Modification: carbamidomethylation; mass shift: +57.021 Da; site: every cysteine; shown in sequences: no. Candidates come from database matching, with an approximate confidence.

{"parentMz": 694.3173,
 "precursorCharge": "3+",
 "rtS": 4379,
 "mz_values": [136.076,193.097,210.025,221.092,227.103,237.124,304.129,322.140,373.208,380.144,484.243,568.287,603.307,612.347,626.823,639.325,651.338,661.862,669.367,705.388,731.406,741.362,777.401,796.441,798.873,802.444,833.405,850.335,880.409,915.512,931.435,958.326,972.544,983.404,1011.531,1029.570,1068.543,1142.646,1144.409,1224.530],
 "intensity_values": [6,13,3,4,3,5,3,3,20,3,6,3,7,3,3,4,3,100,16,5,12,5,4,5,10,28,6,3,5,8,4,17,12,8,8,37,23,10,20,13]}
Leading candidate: GYTYDFEHGPHYLQPEK (99%)
Modifications: none | Elemental formula: C97H129N23O29 | Error: -1.2 ppm | Bonds covered: 8 of 16 | From protein: Uncharacterized protein (CHLRE_07g349350v5, A8IU42)
Annotated peaks: {"y3": 373.208, "y8": 1011.531, "y9": 1068.543, "y10 2+": 603.307, "y12 2+": 741.362, "y13 2+": 798.873, "y14 2+": 880.409, "b2": 221.092, "b3": 322.140, "y4-NH3": 484.243, "b3-H2O": 304.129, "a2": 193.097, "TYD internal": 380.144, "PHYLQ internal": 639.325, "imm Y": 136.076}
Probably mixed in: ENLGGLATVQEVR [z=2] - y6 731.406, y7 802.444, y9 972.544, y10 1029.570, y11 1142.646

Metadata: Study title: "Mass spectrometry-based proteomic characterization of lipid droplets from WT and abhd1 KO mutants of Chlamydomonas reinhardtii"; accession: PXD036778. Sample species: Chlamydomonas reinhardtii. The sample: material: isolated lipid droplets; treatment: nitrogen starvation; genotype: abhd1-1 knockout. Digested with trypsin. Spectrometer: Q Exactive HF.